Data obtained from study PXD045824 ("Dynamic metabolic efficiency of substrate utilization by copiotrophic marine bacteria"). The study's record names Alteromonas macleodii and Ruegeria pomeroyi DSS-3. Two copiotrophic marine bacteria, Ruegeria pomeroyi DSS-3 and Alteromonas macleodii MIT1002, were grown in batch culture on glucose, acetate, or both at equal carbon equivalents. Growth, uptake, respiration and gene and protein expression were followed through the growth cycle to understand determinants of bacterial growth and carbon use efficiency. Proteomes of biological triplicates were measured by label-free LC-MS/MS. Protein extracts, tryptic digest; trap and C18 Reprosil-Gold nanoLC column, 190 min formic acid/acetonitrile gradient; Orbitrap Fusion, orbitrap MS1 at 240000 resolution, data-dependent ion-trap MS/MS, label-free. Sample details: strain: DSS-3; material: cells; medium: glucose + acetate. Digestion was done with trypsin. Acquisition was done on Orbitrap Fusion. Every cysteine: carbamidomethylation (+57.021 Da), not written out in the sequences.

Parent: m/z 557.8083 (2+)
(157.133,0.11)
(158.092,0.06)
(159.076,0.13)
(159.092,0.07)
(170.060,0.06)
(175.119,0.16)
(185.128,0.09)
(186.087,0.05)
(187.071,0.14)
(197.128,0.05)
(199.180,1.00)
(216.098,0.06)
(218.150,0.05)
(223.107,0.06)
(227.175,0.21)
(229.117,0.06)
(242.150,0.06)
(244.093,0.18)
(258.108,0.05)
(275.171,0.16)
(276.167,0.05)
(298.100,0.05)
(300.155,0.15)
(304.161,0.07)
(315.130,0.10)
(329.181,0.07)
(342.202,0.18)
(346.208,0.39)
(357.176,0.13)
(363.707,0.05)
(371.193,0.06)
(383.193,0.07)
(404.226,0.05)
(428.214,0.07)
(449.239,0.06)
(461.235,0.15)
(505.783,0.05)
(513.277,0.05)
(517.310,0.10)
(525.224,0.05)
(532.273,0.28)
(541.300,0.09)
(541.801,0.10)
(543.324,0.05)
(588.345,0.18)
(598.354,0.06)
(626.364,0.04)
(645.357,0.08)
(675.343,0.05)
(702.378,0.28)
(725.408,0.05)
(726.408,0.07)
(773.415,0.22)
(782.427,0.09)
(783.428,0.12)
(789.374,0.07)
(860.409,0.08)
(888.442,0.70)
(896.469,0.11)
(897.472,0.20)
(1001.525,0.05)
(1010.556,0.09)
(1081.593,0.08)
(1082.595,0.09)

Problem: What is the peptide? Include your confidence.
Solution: {"LIDAGIADAGAK": "99%"}

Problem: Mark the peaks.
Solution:
mz,ion
218.150,y2
275.171,y3
346.208,y4
461.235,y5
532.273,y6
645.357,y7
702.378,y8
773.415,y9
888.442,y10
1001.525,y11
227.175,b2
342.202,b3
897.472,b10
329.181,y4-NH3
199.180,a2
157.133,internal IA-CO
159.076,internal DA-CO
185.128,internal IA
187.071,internal DA
229.117,internal ID
242.150,internal AGI
244.093,internal DAG
258.108,internal ADA
300.155,internal IDA
315.130,internal ADAG
357.176,internal IDAG
371.193,internal IADA

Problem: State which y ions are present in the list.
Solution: y2, y3, y4, y5, y6, y7, y8, y9, y10 and y11.

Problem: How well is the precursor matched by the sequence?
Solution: Calculated m/z 557.8088 implies an error of -0.8 ppm.

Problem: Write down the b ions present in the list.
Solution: b2, b3 and b10.

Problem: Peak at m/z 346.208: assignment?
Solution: The signal at m/z 346.208 is annotated y4: the last 4 residues (AGAK), charge 1+.